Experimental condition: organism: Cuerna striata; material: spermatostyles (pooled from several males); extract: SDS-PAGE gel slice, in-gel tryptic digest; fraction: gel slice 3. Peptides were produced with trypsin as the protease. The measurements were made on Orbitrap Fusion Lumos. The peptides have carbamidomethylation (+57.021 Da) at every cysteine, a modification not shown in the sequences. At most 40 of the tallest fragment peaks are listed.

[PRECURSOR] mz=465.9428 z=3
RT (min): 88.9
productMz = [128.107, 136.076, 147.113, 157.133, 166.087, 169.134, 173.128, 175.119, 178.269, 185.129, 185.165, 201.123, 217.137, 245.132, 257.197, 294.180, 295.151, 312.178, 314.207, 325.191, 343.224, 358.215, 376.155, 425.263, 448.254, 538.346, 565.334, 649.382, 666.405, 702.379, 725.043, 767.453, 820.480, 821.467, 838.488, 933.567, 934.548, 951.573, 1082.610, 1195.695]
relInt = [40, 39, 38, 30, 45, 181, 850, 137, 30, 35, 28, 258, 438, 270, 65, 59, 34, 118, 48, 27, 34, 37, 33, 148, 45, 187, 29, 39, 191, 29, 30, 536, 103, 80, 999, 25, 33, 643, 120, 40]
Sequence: TVLMIATQLLHR [firm]
Modifications: none
Chemical formula: C62H110N18O16S
Calculated mass: 1394.8068 Da
Precursor error: -0.2 ppm
Intensity explained: 88%
Bond coverage: 10 of 11
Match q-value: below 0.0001
Precursor neutral mass: 1394.807 Da
Residues whose order the peaks leave open: T1-V2
Explained peaks: 175.119 (y1), 312.178 (y2), 425.263 (y3), 538.346 (y4), 666.405 (y5), 767.453 (y6), 838.488 (y7), 951.573 (y8), 1082.610 (y9), 1195.695 (y10), 201.123 (b2), 314.207 (b3), 295.151 (y2-NH3), 649.382 (y5-NH3), 325.191 (y5-NH3(2+)), 820.480 (y7-H2O), 821.467 (y7-NH3), 933.567 (y8-H2O), 934.548 (y8-NH3), 173.128 (a2), 157.133 (IA-CO internal), 185.129 (IA internal), 217.137 (LM-CO internal), 245.132 (LM internal), 358.215 (LMI internal)